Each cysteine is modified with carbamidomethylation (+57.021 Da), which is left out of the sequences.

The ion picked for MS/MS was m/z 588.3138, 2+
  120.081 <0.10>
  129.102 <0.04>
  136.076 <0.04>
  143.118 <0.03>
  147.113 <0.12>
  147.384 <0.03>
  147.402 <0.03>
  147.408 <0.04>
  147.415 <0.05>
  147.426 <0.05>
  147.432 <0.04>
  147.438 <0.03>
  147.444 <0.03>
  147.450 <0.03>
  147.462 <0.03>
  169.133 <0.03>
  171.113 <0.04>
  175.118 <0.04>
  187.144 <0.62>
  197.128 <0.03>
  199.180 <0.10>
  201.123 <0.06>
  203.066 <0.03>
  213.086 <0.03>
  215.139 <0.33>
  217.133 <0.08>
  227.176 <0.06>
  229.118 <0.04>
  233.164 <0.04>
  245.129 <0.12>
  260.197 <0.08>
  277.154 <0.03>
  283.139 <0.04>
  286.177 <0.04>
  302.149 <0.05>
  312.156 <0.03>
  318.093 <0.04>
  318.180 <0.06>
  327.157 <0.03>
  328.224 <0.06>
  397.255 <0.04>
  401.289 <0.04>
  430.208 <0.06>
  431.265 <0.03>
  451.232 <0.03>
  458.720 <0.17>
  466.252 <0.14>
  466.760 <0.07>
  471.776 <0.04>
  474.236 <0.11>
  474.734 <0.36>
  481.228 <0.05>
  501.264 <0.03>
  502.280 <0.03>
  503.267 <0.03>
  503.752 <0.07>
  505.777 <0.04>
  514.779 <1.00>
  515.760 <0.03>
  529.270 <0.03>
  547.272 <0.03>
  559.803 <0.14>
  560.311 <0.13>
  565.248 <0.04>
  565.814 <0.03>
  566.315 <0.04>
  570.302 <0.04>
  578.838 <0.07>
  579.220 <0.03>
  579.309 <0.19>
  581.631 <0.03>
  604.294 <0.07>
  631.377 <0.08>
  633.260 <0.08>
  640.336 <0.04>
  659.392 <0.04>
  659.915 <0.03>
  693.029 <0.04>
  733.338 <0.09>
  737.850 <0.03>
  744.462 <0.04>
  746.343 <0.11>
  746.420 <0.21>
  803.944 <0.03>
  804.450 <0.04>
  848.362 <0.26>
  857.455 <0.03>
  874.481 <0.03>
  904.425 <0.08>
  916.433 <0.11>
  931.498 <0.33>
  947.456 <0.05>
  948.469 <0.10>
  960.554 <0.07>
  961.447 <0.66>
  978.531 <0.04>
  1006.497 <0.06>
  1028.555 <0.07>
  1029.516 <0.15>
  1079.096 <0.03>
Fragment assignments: 147.113 = y1 +K, 260.197 = y2 +I, 397.255 = y3 +H, 560.311 = y4 +Y, 659.392 = y5 +V, 746.420 = y6 +S, 874.481 = y7 +Q, 931.498 = y8 +G, 466.252 = y8(2+), 1028.555 = y9 +P, 514.779 = y9(2+), 245.129 = b2 +FP, 302.149 = b3 +G, 430.208 = b4 +Q, 916.433 = b8, 458.720 = b8(2+), 1029.516 = b9 +I, 129.102 = y1-H2O, 857.455 = y7-NH3, 505.777 = y9-H2O(2+), 217.133 = a2, 579.309 = parent-H2O(2+), 283.139 = PGQ internal, 120.081 = imm F, 136.076 = imm Y
Candidates, best first: {"FPGQSVYHIK": "secure, 99%"}
Modifications: none
Molecular formula: C56H82N14O14
Error: -0.4 ppm
Bonds covered: 9 of 9

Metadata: Conditions of this sample: run type: standard. Fragmentation: HCD. No biological sample was used; the peptides were synthesised.